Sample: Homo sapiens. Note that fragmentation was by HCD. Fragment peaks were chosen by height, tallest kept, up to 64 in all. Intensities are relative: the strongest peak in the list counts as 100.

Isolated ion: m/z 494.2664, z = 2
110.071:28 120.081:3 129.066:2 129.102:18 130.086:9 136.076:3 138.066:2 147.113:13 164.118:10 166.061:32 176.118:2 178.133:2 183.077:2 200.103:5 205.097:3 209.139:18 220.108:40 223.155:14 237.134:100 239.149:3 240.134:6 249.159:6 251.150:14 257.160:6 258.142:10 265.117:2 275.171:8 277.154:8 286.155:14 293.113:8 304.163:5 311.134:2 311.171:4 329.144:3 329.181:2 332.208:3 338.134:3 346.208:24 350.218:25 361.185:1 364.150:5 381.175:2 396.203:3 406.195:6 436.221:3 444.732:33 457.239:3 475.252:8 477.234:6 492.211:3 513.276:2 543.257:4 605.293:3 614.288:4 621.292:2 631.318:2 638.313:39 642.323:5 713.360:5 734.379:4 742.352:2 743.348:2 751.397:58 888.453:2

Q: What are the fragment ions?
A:
immonium H 110.071
y1-H2O 129.102
y1-NH3 130.086
immonium Y 136.076
y1 147.113
internal AQ 200.103
a2 209.139
internal HI-CO 223.155
b2 237.134
internal IY-CO 249.159
internal HI 251.150
y2-H2O 257.160
y2-NH3 258.142
internal YE-CO 265.117
y2 275.171
internal IY 277.154
internal YE 293.113
internal EAQ-H2O 311.134
internal EAQ 329.144
y3-NH3 329.181
b3-H2O 332.208
y3 346.208
b3 350.218
internal YEA 364.150
internal IYE 406.195
y7-NH3(2+) 436.221
y7(2+) 444.732
y4-H2O 457.239
y4 475.252
internal IYEA 477.234
internal YEAQ 492.211
b4 513.276
internal HIYE 543.257
y5-NH3 621.292
y5 638.313
b5 642.323
b6 713.360
y6 751.397
y7 888.453

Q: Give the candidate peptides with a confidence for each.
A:
#1 VHIYEAQK	0.99

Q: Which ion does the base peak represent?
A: m/z 237.134 corresponds to b2, i.e. the first 2 residues (VH), charge 1+.